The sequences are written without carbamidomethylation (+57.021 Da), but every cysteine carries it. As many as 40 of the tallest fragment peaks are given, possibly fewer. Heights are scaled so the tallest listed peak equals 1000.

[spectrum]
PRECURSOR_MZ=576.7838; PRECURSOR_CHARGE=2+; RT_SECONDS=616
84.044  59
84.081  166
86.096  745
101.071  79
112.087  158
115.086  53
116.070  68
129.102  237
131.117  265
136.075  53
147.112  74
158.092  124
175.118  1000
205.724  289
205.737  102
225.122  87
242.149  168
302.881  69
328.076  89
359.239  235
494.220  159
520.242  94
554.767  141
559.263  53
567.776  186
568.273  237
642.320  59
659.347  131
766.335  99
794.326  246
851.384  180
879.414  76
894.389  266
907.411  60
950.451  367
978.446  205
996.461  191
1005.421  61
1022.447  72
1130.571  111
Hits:
1. LQTENGELAR plus a sodium ion in place of a proton (+21.982 Da), site not determined, probability 0.90
From protein: Myosin-6 (Myh6, Q02566)
Location: 1282-1291
Measured neutral mass: 1151.553 Da
Identified fragments: Imm-E-18 at 84.044 | Imm-L/I at 86.096 | Imm-Q at 101.071 | Imm-R-17 at 112.087 | y1-17 at 158.092 | y1 at 175.118 | b2-17 at 225.122 | b2 at 242.149 | y3 at 359.239 | b4 at 494.220 | y9(2+) at 520.242 | p-18(2+) at 567.776 | p-17(2+) at 568.273 | y6-17 at 642.320 | y6 at 659.347 | a7 at 766.335 | b7 at 794.326 | a8 at 879.414 | y8-17 at 894.389 | b8 at 907.411 | a9 at 950.451 | b9 at 978.446 | y9-17 at 1022.447

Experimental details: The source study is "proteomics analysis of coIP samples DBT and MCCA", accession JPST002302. The sample material stems from Mus musculus. Conditions of this sample: genotype: wild type; treatment: anti-DBT antibody pull-down. Proteins were subjected to digestion with trypsin. Which instrument and fragmentation? Q Exactive and HCD.